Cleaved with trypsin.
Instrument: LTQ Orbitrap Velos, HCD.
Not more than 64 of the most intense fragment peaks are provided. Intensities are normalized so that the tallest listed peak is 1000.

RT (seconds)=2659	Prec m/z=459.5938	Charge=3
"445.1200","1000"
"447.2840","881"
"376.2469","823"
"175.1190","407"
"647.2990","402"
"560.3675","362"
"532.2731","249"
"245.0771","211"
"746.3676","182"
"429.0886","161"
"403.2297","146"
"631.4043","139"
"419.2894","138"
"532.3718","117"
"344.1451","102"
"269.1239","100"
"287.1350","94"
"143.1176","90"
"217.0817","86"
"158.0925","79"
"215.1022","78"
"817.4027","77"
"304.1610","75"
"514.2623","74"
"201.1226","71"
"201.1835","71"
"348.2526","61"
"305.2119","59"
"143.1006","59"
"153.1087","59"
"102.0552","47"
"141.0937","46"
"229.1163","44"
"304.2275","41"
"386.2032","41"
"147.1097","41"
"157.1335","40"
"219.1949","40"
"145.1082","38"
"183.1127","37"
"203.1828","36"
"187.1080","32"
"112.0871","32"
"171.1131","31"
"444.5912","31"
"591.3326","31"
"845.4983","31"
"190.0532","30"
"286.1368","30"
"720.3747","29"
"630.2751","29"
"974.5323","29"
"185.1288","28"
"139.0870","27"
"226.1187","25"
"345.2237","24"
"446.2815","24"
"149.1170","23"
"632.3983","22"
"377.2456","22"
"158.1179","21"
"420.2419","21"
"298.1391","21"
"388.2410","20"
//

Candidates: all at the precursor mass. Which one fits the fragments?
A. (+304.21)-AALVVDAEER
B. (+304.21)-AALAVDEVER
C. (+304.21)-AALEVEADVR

B fits best. Matched b and y fragment ions: 6 for A, 13 for B and 5 for C.

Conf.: 0.99
Ions assigned:
ion	m/z
b2	447.2840
b1	376.2469
y1	175.1190
y5	647.2990
b3	560.3675
y4	532.2731
int DE	245.0771
y6	746.3676
y3	403.2297
b4	631.4043
a2	419.2894
a3	532.3718
int VDE	344.1451
y2-NH3	287.1350
int AV-CO	143.1176
int DE-CO	217.0817
y1-NH3	158.0925
int VD	215.1022
y7	817.4027
y2	304.1610
y4-H2O	514.2623
int EV-CO	201.1226
a1	348.2526
intact tag	305.2119
imm E	102.0552
int EV	229.1163
y3-NH3	386.2032
int AL-CO	157.1335
int VD-CO	187.1080
imm R-NH3	112.0871
int AV	171.1131
b6	845.4983
int AVD	286.1368
y5-NH3	630.2751
b7	974.5323
int AL	185.1288
b4 M+1	632.3983
b1 M+1	377.2456